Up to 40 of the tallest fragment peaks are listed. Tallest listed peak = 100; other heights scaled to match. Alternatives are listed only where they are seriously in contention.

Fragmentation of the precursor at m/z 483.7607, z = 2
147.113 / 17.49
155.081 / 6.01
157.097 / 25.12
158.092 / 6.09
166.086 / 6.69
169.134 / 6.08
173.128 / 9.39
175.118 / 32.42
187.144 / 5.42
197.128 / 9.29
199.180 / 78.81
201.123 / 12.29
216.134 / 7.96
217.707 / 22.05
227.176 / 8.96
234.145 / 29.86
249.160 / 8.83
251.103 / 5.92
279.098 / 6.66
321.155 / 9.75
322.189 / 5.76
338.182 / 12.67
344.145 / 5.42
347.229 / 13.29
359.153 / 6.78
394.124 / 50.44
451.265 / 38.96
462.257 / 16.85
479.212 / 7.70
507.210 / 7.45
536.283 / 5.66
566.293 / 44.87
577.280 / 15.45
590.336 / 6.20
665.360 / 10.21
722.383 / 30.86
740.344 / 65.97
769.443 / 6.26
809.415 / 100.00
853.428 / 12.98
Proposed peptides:
* IIYDDLSK	0.99
Modifications: none
Elemental formula: C44H71N9O15
Calculated monoisotopic mass: 965.5070 Da
Precursor mass error: -0.1 ppm
Share of listed intensity explained: 42%
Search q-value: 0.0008
Taxon: Homo sapiens
Termini: one end was not made by the enzyme
Residues whose order the peaks leave open: none
Peak identities: 147.113 -> y1, 199.180 -> a2, 216.134 -> y2-H2O, 227.176 -> b2, 234.145 -> y2, 344.145 -> internal DDL, 347.229 -> y3, 394.124 -> internal YDD, 462.257 -> y4, 507.210 -> internal IYDD, 577.280 -> y5, 740.344 -> y6, 853.428 -> y7

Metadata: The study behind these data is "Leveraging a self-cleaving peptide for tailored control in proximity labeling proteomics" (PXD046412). The sample analysed here came from Homo sapiens. Experimental condition: material: cells; extract: streptavidin pull-down of biotinylated proteins. Protein digestion was performed with trypsin. Source instrument: Q Exactive HF. Fragments with a clear isotope pattern were recalculated as singly charged ions.